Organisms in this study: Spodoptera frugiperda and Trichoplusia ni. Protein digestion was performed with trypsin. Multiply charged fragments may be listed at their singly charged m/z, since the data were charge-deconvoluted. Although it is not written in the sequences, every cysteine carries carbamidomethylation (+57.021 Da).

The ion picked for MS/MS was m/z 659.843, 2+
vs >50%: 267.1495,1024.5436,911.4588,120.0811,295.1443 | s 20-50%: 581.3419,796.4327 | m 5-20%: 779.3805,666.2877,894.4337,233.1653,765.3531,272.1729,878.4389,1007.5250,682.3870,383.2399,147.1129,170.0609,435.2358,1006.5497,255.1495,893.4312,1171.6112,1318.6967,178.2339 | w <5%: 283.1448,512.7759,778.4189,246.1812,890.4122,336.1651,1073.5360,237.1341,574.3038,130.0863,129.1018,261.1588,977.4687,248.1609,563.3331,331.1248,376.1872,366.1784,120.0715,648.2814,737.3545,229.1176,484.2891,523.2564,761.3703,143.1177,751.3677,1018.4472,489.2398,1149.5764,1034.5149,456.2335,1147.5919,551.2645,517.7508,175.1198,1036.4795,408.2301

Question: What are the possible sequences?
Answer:
  FFIDNTPTHVK - almost certain

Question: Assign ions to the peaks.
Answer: 120.0811 -> immonium F; 129.1018 -> y1-H2O; 130.0863 -> y1-NH3; 147.1129 -> y1; 229.1176 -> int. ID; 233.1653 -> int. FI-CO; 237.1341 -> int. HV; 246.1812 -> y2; 261.1588 -> int. FI; 267.1495 -> a2; 295.1443 -> b2; 331.1248 -> int. DNT; 336.1651 -> int. PTH; 376.1872 -> int. FID; 383.2399 -> y3; 408.2301 -> b3; 435.2358 -> int. PTHV; 456.2335 -> y8^2; 484.2891 -> y4; 512.7759 -> y9^2; 523.2564 -> b4; 563.3331 -> y5-H2O; 581.3419 -> y5; 682.3870 -> y6; 778.4189 -> y7-H2O; 796.4327 -> y7; 894.4337 -> y8-NH3; 911.4588 -> y8; 1007.5250 -> y9-NH3; 1024.5436 -> y9; 1171.6112 -> y10

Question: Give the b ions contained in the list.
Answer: b2, b3 and b4.

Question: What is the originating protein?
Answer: calcium/calmodulin-dependent protein kinase (LOC118261989, A0A2H1VUL8, Spodoptera frugiperda), residues 439 to 449 (shared; other genes: 1).

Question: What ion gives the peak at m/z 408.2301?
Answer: Ion: b3. m/z: 408.2301. Corresponds to the first 3 residues (FFI), charge 1+.